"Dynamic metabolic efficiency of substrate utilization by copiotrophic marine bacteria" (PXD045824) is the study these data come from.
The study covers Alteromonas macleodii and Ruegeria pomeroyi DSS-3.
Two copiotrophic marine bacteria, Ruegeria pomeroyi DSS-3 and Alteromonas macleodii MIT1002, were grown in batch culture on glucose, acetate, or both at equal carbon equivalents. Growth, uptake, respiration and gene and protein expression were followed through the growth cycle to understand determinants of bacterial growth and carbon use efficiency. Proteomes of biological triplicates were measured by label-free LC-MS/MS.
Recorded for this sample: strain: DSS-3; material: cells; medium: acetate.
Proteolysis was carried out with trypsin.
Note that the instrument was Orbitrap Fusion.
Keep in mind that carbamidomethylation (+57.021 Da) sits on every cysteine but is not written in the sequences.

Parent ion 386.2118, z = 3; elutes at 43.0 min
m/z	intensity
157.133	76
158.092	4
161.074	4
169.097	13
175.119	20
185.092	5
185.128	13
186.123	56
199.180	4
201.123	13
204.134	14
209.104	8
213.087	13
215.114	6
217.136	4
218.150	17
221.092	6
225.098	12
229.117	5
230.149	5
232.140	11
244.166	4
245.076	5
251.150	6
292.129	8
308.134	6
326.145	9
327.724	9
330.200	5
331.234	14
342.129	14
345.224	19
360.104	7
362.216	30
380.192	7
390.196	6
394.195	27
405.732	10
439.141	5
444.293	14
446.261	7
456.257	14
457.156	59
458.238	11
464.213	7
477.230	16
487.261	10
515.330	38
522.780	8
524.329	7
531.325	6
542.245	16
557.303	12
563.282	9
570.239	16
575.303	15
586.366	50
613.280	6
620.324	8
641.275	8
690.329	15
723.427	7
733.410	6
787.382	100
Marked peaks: 157.133 = a2; 185.128 = b2; 201.123 = y2-NH3; 218.150 = y2; 331.234 = y3; 342.129 = internal PDE; 360.104 = internal DED; 394.195 = y7++; 446.261 = y4; 457.156 = internal PDED; 458.238 = y8++; 570.239 = internal PDEDI; 575.303 = y5; 641.275 = internal PDEDIA; 690.329 = y6; 787.382 = y7
Candidates, best first: {"ALGKPDEDIAK": "very strong"}
Formula: C50H85N13O18; Protein match: Putative NAD(P)H nitroreductase (SPO0935, Q5LUW7); Taxon: Ruegeria pomeroyi; Precursor neutral mass: 1155.614 Da; Residues whose order the peaks leave open: A1-L2, A10-K11
Probably co-isolated: DGKYVLSGEGK [z=3] - 204.134 = y2; 390.196 = y4; 464.213 = b4; 477.230 = y5; 563.282 = b5